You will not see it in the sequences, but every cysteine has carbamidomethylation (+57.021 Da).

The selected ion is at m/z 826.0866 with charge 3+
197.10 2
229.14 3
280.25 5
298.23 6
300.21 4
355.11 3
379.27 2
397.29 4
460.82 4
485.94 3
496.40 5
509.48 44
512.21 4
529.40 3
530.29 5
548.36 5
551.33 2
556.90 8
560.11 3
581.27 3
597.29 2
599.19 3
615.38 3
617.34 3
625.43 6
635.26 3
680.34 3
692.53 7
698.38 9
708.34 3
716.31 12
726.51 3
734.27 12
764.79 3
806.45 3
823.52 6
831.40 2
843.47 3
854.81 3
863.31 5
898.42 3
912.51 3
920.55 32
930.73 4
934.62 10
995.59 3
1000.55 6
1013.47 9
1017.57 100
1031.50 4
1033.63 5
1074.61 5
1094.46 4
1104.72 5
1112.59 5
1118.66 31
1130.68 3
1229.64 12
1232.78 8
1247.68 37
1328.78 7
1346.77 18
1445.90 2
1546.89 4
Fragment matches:
* 1017.57 = y9
* 509.48 = y9^2
* 1247.68 = y11
* 920.55 = y8
* 1118.66 = y10
* 1346.77 = y12
* 716.31 = b7-18
* 734.27 = b7
* 1229.64 = b12
* 1013.47 = b10-18
* 556.90 = b11-18^2
* 1328.78 = y12-18
* 692.53 = y6
* 1000.55 = y9-17
* 1112.59 = b11-18
* 530.29 = b5-18
* 548.36 = b5
* 460.82 = y8^2
* 300.21 = b3-18
* 1031.50 = b10
* 1546.89 = y14
* 635.26 = b6
* 1130.68 = b11
* 529.40 = y5
* 806.45 = y7-17
* 617.34 = b6-18
* 1445.90 = y13
* 831.40 = b8
Proposed sequence: EGMETSVPVTVVETPPMYAVALR (confidence 99%)
Elemental formula: C109H178N26O35S2 | Intensity explained: 72% | Precursor neutral mass: 2475.238 Da | Residues the ladder does not order: E1-T5, P16-M17, A19-R23

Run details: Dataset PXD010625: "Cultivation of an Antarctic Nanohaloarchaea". Peptides were generated by digestion with trypsin. Measured on Orbitrap Fusion Lumos. Low-resolution MS/MS; allow 0.5 m/z on fragment masses.